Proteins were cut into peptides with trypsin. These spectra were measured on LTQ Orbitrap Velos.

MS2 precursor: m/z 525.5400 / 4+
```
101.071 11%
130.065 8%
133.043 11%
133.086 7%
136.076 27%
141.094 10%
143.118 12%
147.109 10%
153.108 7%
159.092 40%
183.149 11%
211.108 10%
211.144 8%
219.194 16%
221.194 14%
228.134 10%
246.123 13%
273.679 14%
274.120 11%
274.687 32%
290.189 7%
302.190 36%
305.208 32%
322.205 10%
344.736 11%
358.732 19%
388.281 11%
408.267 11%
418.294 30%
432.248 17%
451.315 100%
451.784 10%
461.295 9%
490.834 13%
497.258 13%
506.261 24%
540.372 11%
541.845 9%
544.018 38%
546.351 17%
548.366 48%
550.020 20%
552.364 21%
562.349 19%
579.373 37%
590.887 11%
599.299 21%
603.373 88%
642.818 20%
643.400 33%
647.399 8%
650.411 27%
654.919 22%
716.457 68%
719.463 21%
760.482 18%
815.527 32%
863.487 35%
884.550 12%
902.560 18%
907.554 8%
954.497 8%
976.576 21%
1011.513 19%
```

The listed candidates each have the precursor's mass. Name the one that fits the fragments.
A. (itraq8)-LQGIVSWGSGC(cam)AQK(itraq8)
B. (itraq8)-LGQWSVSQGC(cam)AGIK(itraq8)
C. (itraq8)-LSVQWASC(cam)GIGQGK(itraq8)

A, that is, (itraq8)-LQGIVSWGSGC(cam)AQK(itraq8).

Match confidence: almost certain
Peak annotations: 101.07 immonium Q; 133.04 immonium C(cam); 159.09 immonium W; 290.19 y2++; 305.21 whole tag; 418.29 b1+; 451.32 y1+; 497.26 y7-H2O++; 506.26 y7++; 546.35 b2+; 562.35 y2-NH3+; 579.37 y2+; 599.30 y8++; 603.37 b3+; 642.82 y9++; 650.41 y3+; 716.46 b4+; 815.53 b5+; 884.55 b6-H2O+; 902.56 b6+; 954.50 y6+; 1011.51 y7+